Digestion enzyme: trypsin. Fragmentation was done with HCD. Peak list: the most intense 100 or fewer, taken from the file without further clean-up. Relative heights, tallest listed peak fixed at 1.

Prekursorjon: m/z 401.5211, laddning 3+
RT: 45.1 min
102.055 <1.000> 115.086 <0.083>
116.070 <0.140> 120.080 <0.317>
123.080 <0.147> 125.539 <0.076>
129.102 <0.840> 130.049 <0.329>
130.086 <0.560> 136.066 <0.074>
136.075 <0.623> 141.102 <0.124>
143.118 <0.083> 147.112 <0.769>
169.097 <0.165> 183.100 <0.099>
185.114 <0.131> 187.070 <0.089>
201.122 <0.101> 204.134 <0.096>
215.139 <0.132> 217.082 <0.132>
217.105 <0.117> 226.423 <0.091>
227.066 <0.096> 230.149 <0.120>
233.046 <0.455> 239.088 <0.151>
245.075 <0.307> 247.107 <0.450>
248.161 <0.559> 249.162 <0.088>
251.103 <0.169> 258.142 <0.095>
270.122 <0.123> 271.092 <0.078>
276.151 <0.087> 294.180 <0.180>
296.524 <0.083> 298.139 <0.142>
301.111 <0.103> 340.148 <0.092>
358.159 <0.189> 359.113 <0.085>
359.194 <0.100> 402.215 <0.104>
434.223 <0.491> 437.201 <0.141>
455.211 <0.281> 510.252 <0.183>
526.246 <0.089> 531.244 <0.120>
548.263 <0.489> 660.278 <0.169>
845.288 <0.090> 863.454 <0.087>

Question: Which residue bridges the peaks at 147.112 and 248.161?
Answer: The gap equals 101.049 and corresponds to threonine (T), which has a residue mass of 101.048.

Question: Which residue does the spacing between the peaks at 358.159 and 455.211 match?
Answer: The match is proline (P): gap 97.052, residue mass 97.053.

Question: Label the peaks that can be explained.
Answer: y1 147.112 | y2 248.161 | y4 434.223 | y5 548.263 | b2 245.075 | b3 358.159 | b4 455.211 | b5 526.246 | y1-H2O 129.102 | y1-NH3 130.086 | y2-H2O 230.149 | y2-NH3++ 116.070 | y3-H2O 359.194 | y5-NH3 531.244 | y6-NH3 660.278 | b2-H2O 227.066 | b3-H2O 340.148 | b4-H2O 437.201 | a1 102.055 | a2 217.082 | int(PA-CO) 141.102 | int(PA) 169.097 | int(GE) 187.070 | int(PAE) 298.139 | int(ENG) 301.111 | y2 iso1 249.162

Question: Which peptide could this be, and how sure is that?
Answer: EDLPAENGETK (prob. 0.99)

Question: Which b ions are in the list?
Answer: b2, b3, b4 and b5.